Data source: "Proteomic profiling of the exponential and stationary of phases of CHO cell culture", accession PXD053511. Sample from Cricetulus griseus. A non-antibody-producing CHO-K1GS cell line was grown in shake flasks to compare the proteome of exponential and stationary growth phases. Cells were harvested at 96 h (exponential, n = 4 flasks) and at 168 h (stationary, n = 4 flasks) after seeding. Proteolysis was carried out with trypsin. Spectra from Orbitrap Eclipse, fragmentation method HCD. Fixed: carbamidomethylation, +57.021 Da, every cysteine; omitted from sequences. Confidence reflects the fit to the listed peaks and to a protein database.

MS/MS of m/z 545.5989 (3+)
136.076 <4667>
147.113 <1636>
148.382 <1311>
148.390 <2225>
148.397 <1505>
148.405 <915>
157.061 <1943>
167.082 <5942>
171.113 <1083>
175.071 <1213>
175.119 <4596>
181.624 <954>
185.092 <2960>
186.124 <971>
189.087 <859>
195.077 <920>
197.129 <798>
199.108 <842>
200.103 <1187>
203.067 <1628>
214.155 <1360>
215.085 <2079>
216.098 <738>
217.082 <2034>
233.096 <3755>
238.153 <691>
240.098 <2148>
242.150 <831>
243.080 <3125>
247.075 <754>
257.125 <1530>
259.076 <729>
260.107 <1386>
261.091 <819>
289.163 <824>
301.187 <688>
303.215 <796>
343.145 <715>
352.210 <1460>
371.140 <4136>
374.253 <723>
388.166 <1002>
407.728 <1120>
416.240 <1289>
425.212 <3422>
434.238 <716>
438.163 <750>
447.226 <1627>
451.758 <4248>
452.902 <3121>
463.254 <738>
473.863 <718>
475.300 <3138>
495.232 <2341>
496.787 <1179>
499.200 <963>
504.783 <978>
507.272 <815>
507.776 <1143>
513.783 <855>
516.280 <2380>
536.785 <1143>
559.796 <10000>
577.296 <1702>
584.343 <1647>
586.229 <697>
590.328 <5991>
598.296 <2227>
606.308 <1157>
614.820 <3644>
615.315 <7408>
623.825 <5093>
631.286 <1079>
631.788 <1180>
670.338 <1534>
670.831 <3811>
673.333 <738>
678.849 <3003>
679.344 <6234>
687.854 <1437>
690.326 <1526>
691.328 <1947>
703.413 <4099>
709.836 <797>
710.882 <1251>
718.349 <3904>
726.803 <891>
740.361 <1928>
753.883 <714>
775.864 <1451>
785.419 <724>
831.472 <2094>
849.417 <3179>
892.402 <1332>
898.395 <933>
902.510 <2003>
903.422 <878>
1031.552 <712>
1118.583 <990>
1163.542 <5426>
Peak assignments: y(1)+ at 175.119 | y(2)+ at 303.215 | y(3)+ at 374.253 | y(4)+ at 475.300 | y(4)++ at 238.153 | y(5)+ at 590.328 | y(6)+ at 703.413 | y(6)++ at 352.210 | y(7)+ at 831.472 | y(7)++ at 416.240 | y(8)+ at 902.510 | y(8)++ at 451.758 | y(9)+ at 1031.552 | y(9)++ at 516.280 | y(10)+ at 1118.583 | y(10)++ at 559.796 | y(11)++ at 623.825 | y(12)++ at 687.854 | b(2)+ at 261.091 | y(7)-NH3++ at 407.728 | y(9)-H2O++ at 507.272 | y(11)-H2O++ at 614.820 | y(11)-NH3++ at 615.315 | y(12)-H2O++ at 678.849 | y(12)-NH3++ at 679.344 | b(2)-H2O+ at 243.080 | b(3)-H2O+ at 371.140 | b(4)-H2O+ at 499.200 | b(5)-H2O+ at 586.229 | a(2)+ at 233.096 | SE-CO internal at 189.087 | AQ internal at 200.103 | QI-CO internal at 214.155 | QS internal at 216.098 | SE internal at 217.082 | QI internal at 242.150 | QQ internal at 257.125 | MQ internal at 260.107 | TAK internal at 301.187 | MQQ internal at 388.166
Proposed peptide: EMQQSEAQIDTAKR
Certainty: 99%
PTMs: none
Chemical formula: C65H111N21O26S
Calculated monoisotopic mass: 1633.7730 Da
Matched intensity: 50%
Cleavages seen: 12 of 13
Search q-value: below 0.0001
Another precursor seems to contribute: SDSGKPYYYNSQTK (3+), giving y(1)+ at 147.113 | b(2)+ at 203.067 | y(4)+ at 463.254 | y(5)+ at 577.296 | y(6)+ at 740.361 | b(8)+ at 898.395 | y(7)+ at 903.422 | y(9)+ at 1163.542